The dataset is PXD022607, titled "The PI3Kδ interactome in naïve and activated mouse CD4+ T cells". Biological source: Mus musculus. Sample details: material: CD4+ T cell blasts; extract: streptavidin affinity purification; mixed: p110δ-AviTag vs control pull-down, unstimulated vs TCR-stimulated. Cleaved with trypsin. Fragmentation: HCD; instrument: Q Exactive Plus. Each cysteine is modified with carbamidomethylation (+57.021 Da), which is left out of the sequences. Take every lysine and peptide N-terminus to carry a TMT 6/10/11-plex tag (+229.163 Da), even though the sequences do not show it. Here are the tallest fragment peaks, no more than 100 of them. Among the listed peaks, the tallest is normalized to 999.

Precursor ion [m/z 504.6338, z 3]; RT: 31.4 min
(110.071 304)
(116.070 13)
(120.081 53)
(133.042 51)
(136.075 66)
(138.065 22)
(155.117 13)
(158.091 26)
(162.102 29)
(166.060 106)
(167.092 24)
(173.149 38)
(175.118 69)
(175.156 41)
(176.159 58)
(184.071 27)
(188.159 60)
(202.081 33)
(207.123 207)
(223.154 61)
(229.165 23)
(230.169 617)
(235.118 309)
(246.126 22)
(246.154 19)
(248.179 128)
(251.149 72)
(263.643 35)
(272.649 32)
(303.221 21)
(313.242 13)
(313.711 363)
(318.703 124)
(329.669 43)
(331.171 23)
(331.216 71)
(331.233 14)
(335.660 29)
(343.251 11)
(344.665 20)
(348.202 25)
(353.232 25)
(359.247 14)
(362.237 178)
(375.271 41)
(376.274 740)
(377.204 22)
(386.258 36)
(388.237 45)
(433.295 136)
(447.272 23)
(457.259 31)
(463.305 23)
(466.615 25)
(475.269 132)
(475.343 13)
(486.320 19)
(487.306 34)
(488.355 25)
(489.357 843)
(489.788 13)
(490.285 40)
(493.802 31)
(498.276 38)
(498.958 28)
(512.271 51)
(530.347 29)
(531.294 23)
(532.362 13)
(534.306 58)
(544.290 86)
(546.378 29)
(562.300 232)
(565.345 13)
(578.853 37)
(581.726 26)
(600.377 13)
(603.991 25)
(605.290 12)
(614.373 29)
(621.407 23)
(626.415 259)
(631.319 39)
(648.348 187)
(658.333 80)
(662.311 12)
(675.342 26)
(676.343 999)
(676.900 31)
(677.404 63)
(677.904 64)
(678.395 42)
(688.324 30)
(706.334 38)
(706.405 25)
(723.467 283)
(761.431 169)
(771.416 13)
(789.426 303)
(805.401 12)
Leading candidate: TGSSNLPHLK
How sure: firm
Formula: C61[13C]8H116N16[15N]2O19; Calculated mass: 1510.8873 Da; Mass error: -5.1 ppm; Cleavages seen: 9 of 9; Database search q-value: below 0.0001; From protein: Phosphatidylinositol 3,4,5-trisphosphate 5-phosphatase 1 (Inpp5d, Q9ES52); Species: Mus musculus; Precursor neutral mass: 1510.880 Da; Stretches of unproven order: none
Explained peaks:
* 376.274 = y1+
* 489.357 = y2+
* 626.415 = y3+
* 313.711 = y3++
* 723.467 = y4+
* 362.237 = y4++
* 331.216 = b1+
* 388.237 = b2+
* 475.269 = b3+
* 562.300 = b4+
* 676.343 = b5+
* 789.426 = b6+
* 512.271 = b8++
* 359.247 = y1-NH3+
* 457.259 = b3-H2O+
* 544.290 = b4-H2O+
* 658.333 = b5-H2O+
* 771.416 = b6-H2O+
* 303.221 = a1+
* 447.272 = a3+
* 534.306 = a4+
* 648.348 = a5+
* 761.431 = a6+
* 498.958 = prec-NH3+++
* 184.071 = int. SN-H2O
* 202.081 = int. SN
* 207.123 = int. PH-CO
* 223.154 = int. HL-CO
* 235.118 = int. PH
* 251.149 = int. HL
* 348.202 = int. LPH
* 110.071 = imm(H)
* 230.169 = intact tag